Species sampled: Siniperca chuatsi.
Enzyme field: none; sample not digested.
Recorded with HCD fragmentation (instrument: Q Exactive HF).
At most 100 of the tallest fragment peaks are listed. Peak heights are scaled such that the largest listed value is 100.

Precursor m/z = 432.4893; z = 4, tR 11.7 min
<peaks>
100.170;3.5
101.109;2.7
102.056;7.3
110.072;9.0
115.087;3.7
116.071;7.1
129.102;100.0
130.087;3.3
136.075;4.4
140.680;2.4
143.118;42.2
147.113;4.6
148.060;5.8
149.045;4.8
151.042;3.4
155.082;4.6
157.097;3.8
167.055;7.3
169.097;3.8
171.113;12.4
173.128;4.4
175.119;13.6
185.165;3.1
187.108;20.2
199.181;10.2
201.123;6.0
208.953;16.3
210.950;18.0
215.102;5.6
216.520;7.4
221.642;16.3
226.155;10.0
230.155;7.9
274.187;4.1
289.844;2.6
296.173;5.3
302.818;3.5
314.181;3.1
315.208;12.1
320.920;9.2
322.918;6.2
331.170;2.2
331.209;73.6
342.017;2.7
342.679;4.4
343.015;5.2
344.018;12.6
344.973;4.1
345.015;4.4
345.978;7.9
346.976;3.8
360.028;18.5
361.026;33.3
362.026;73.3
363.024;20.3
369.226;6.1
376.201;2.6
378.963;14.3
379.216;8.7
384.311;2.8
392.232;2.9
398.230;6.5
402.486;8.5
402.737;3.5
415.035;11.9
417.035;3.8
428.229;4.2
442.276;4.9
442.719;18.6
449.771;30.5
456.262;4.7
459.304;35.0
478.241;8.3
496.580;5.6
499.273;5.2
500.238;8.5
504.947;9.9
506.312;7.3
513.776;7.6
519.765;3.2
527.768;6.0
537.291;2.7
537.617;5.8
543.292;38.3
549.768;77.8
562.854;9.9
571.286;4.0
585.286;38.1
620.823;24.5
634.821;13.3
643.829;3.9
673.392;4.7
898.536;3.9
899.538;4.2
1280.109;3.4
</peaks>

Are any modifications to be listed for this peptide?
No, none.

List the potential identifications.
1) VDAEQRRGADAVKGVR, probability 0.99

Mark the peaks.
Imm-K 101.109
Imm-E 102.056
y1 175.119
a2 187.108
b2 215.102
y4-NH3++ 221.642
y4++ 230.155
y2 274.187
y3-NH3 314.181
y6++ 315.208
y3 331.209
y14++++ 378.963
y14++++ isotope 379.216
b7++ 428.229
y4-NH3 442.276
y4 459.304
y14+++ 504.947
y15+++ 543.292
b10++ 549.768
b11++ 585.286
b12++ 634.821